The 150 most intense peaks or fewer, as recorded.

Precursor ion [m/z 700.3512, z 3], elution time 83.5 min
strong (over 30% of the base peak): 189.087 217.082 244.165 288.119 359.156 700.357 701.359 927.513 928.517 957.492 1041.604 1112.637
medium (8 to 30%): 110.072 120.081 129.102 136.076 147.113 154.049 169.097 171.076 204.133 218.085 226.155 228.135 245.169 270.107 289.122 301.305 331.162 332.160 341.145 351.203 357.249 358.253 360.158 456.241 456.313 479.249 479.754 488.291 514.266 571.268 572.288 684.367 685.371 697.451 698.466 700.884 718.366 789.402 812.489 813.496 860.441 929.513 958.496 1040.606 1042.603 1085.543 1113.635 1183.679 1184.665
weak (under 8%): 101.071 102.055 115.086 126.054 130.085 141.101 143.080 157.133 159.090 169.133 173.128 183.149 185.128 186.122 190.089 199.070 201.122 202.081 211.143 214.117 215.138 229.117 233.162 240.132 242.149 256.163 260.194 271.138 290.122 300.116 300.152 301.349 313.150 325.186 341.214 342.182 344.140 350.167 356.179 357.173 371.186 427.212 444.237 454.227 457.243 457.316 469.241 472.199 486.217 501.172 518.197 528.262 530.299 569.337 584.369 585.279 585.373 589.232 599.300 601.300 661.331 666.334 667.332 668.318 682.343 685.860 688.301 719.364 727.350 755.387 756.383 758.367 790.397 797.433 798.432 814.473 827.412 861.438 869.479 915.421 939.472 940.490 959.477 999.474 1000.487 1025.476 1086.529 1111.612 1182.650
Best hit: SNCNVAVINVGAPAAGMNAAVR
Posterior probability: 0.90
Lower-ranked matches: none in contention
Monoisotopic mass: 2098.0412 Da; Precursor error: -4.5 ppm; Intensity explained: 11%; Backbone bonds with an ion: 12 of 21; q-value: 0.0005; From protein: ATP-dependent 6-phosphofructokinase, platelet type (Pfkp, Q9WUA3); Organism: Mus musculus
Peaks accounted for: 202.08 b2, 479.25 y10^2+, 479.75 y10^2+ iso1, 501.17 b5-NH3, 518.20 b5, 530.30 y5, 589.23 b6, 661.33 y6, 688.30 b7, 718.37 y7, 719.36 y7 iso1, 789.40 y8, 860.44 y9, 861.44 y9 iso1, 915.42 b9, 957.49 y10, 958.50 y10 iso1, 1085.54 y12

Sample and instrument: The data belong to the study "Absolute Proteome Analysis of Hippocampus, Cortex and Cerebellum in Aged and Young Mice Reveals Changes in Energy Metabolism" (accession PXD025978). Source organism: Mus musculus. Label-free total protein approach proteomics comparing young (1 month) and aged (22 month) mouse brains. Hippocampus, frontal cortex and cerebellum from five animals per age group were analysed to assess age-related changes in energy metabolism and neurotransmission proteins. The sample: strain: C57BL/10J; extract: SDS lysate, MED FASP LysC and trypsin digest. The digesting enzyme was trypsin. MS2 spectra: HCD, acquired on Q Exactive HF.